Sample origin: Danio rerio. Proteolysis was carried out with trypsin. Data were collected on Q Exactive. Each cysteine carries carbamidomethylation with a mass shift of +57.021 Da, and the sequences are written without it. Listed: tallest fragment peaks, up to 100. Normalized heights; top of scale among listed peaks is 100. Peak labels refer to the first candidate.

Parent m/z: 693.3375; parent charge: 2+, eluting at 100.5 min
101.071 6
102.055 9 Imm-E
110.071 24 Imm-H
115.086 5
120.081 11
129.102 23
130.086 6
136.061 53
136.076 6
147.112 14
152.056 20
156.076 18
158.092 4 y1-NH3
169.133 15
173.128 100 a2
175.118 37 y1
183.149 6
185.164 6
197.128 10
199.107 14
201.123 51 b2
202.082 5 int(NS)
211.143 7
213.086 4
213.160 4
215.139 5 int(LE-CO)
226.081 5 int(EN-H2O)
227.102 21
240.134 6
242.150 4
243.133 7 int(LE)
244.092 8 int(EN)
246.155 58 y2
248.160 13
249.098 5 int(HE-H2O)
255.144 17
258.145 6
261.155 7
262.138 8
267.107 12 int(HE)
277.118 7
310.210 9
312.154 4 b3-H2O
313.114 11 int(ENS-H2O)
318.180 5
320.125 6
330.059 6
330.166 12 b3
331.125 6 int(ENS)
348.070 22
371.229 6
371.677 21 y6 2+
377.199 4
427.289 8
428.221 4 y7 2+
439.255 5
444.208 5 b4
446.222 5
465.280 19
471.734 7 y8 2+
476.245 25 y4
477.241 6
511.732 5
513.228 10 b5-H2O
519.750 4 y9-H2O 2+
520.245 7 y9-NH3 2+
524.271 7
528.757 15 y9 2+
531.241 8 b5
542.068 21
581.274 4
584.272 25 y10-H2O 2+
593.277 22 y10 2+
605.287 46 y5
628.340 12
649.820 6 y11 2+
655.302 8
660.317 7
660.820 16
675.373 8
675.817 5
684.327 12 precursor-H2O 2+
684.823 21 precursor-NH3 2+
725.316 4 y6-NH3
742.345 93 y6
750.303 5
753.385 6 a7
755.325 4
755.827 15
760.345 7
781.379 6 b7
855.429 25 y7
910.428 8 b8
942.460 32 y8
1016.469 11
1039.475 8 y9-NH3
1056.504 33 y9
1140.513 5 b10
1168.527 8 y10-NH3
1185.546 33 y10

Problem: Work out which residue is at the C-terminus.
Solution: Arginine, written R.

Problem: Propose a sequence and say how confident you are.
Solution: SLENSLHETEAR (confidence 0.99)

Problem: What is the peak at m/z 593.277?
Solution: m/z 593.277 is y10 2+: the last 10 residues (ENSLHETEAR), charge 2+.

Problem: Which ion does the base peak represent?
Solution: The m/z 173.128 peak is a2, meaning the first 2 residues (SL), charge 1+, minus CO.